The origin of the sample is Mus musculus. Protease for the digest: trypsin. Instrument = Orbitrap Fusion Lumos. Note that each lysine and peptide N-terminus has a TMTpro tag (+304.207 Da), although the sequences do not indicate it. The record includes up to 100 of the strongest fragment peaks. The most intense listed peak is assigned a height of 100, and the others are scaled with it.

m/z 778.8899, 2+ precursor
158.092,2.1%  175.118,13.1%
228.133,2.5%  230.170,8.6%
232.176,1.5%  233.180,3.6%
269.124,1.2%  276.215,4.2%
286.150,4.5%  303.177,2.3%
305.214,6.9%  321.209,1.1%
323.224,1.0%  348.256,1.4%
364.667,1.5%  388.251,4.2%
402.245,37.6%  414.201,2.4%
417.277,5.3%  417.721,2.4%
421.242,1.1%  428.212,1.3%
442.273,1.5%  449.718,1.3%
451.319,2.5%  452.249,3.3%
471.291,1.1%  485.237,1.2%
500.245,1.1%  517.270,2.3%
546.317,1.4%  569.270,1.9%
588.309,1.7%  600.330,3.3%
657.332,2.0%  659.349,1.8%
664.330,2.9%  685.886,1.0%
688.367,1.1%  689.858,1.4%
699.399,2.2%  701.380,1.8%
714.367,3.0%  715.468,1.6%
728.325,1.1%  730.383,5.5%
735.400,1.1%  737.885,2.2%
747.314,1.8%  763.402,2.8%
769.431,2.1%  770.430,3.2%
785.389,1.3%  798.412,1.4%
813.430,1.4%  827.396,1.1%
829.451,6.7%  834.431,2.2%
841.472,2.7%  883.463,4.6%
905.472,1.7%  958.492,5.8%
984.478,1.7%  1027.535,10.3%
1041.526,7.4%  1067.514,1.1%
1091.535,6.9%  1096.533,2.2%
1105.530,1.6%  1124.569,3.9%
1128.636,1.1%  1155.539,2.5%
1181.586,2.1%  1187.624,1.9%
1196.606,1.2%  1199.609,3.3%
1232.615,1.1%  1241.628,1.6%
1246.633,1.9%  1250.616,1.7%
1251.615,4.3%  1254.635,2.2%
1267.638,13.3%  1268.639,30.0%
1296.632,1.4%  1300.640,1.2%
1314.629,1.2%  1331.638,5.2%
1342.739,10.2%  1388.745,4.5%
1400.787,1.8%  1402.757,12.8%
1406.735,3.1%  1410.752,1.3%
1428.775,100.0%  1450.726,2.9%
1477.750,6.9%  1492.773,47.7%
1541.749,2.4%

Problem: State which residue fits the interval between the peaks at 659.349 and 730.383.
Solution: The match is alanine (A): gap 71.034, residue mass 71.037.

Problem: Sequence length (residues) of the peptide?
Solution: 11 amino acid residues.

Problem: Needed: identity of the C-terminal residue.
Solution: R (arginine).

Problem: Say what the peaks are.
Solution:
y(1): 175.118
y(2): 303.177
y(3): 402.245
y(4): 517.270
y(5): 588.309
y(6): 659.349
y(7): 730.383
y(8): 829.451
y(9): 958.492
y(10): 1105.530
b(1): 452.249
b(3): 728.325
b(4): 827.396
b(8): 1155.539
y(1)-NH3: 158.092
y(2)-NH3: 286.150
y(4)-NH3: 500.245
y(10)-CH4SO: 1041.526
b(3)-CH4SO: 664.330
b(4)-CH4SO: 763.402
b(5)-CH4SO: 834.431
b(6)-CH4SO: 905.472
b(8)-CH4SO: 1091.535
cleaved tag: 305.214

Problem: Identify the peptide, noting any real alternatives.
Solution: M[Oxidation]M[Oxidation]EVAAADVQR, probability 0.99

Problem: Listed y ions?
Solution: y1, y2, y3, y4, y5, y6, y7, y8, y9 and y10.

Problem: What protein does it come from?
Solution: Cytosolic non-specific dipeptidase (Cndp2, Q9D1A2), residues 44 to 54.

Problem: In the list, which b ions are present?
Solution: b1, b3, b4 and b8.

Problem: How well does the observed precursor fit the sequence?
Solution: The expected m/z is 778.8902, making the error -0.4 ppm.